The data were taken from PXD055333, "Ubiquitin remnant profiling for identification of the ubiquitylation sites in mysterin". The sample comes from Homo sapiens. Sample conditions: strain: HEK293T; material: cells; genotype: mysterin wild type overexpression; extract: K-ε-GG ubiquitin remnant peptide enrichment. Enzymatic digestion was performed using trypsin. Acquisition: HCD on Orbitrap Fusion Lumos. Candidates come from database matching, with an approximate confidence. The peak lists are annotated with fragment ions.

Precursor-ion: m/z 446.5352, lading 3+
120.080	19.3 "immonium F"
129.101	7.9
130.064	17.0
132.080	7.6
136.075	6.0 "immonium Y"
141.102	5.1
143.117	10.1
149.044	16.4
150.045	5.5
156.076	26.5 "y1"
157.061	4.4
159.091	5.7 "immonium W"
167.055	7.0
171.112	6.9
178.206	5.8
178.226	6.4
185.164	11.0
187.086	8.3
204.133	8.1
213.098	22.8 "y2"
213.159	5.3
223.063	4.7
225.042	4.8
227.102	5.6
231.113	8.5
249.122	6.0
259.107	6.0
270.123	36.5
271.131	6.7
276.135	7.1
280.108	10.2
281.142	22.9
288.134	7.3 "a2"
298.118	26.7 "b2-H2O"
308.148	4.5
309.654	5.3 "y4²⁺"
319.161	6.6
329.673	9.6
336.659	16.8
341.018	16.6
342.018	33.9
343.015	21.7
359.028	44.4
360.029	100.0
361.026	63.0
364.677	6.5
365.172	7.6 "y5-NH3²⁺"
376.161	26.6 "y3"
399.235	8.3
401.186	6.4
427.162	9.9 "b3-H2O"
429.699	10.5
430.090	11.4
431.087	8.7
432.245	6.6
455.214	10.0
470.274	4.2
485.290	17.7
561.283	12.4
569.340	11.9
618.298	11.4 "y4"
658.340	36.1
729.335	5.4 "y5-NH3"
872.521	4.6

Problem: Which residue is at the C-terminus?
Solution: Histidine, symbol H.

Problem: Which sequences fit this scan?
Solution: EWEFQK(+114.04)YGH (99%)

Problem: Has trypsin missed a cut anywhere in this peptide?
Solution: It has none.

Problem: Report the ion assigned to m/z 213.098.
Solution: m/z 213.098 is labelled y2, which refers to the last 2 residues (GH), charge 1+.

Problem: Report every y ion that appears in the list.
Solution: y1, y2, y3 and y4.

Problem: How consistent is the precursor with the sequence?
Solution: Error +0.1 ppm vs. calculated m/z 446.5352.